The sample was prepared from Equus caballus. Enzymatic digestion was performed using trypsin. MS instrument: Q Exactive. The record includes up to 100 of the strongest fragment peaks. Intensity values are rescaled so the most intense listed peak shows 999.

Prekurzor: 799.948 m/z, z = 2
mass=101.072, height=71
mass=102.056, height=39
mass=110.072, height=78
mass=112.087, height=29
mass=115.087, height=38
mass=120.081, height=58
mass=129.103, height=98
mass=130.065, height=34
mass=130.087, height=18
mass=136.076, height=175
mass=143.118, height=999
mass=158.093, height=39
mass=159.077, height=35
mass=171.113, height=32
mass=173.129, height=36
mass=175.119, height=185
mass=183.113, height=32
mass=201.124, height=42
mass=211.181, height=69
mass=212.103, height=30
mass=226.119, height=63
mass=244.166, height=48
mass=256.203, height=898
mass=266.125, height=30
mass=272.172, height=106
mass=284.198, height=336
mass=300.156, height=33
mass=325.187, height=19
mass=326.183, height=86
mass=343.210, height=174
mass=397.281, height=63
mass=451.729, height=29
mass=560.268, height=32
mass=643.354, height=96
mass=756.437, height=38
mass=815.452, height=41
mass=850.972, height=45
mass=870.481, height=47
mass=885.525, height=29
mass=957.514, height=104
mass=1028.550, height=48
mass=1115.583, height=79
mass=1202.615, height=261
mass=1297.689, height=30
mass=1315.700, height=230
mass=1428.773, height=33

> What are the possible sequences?
- (cam)-LLISSASNLGSGVPAR [85%]

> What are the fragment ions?
m/z 112.087: immonium R-NH3
m/z 143.118: a1+
m/z 158.093: y1-NH3+
m/z 159.077: SA internal
m/z 171.113: b1+
m/z 173.129: IS-CO internal
m/z 175.119: y1+
m/z 183.113: IS-H2O internal
m/z 201.124: IS internal
m/z 256.203: a2+
m/z 284.198: b2+
m/z 325.187: GVPA internal
m/z 326.183: y3-NH3+
m/z 343.210: y3+
m/z 397.281: b3+
m/z 643.354: y7+
m/z 756.437: y8+
m/z 870.481: y9+
m/z 957.514: y10+
m/z 1028.550: y11+
m/z 1115.583: y12+
m/z 1202.615: y13+
m/z 1297.689: y14-H2O+
m/z 1315.700: y14+
m/z 1428.773: y15+